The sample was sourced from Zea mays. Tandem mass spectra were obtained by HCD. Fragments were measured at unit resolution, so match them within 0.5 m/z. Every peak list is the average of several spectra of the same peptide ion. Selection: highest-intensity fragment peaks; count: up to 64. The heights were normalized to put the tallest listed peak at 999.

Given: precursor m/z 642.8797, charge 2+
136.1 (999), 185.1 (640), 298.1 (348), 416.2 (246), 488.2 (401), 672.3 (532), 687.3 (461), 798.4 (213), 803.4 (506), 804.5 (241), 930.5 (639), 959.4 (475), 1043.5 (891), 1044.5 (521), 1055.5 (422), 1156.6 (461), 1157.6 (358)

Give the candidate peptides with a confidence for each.
* KLIEELANLNK, confident, 99%

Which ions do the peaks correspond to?
488.2,y4
672.3,y6
930.5,y8
1043.5,y9
1156.6,y10
1044.5,y9 isotope
1157.6,y10 isotope

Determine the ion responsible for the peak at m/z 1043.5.
m/z 1043.5: y9, the last 9 residues (IEELANLNK), charge 1+.

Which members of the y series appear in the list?
y4, y6, y8, y9 and y10.